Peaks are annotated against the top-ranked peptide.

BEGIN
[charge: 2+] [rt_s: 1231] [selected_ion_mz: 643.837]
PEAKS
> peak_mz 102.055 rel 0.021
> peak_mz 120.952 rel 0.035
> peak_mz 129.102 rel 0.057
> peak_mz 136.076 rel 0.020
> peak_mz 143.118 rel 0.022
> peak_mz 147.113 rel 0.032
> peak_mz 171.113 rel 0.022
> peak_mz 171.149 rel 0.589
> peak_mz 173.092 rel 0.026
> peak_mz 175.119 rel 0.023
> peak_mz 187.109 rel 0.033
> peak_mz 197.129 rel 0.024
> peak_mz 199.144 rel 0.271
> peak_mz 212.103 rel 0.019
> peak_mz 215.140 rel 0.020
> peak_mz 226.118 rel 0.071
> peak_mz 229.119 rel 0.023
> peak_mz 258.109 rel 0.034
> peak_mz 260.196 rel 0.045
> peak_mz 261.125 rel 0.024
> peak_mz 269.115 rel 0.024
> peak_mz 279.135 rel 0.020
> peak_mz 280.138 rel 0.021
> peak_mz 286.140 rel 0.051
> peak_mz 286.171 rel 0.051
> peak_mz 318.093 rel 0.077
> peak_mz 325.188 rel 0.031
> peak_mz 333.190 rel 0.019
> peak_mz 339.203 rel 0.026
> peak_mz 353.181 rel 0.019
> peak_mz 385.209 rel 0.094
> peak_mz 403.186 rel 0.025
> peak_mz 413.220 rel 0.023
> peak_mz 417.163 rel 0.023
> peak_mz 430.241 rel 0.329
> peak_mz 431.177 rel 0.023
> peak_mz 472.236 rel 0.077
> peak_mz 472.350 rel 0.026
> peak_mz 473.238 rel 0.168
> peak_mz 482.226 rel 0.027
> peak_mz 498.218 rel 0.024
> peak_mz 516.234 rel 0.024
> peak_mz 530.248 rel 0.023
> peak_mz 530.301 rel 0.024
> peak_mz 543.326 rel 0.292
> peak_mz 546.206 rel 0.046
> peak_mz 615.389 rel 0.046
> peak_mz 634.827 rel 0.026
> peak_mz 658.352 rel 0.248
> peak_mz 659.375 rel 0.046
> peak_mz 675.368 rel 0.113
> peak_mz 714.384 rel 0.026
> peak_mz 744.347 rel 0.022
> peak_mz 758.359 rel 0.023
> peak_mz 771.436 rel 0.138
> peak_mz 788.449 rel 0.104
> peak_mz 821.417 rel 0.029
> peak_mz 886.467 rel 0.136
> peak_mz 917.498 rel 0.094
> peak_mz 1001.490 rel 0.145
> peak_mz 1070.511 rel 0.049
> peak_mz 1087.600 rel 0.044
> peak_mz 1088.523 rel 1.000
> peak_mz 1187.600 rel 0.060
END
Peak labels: 171.149 = a2; 175.119 = y1; 187.109 = VS internal; 199.144 = b2; 229.119 = DL internal; 318.093 = SDD internal; 333.190 = y3; 413.220 = y4-NH3; 417.163 = VSDD internal; 430.241 = y4; 431.177 = SDDL internal; 498.218 = b5-H2O; 516.234 = b5; 543.326 = y5; 634.827 = precursor-H2O^2+; 658.352 = y6; 744.347 = b7; 771.436 = y7; 886.467 = y8; 1001.490 = y9; 1070.511 = y10-H2O; 1088.523 = y10; 1187.600 = y11
Best match: VVSDDLDLPTGR
Confidence: 99%
Modified residues: none; Calculated monoisotopic mass: 1285.6514 Da; Backbone bonds with an ion: 10 of 11; Observed mass: 1285.659 Da

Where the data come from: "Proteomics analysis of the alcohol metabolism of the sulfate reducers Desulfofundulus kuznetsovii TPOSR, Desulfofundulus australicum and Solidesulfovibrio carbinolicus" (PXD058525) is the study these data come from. Proteolysis: trypsin. The spectra come from Orbitrap Exploris 480, and fragmentation was by HCD.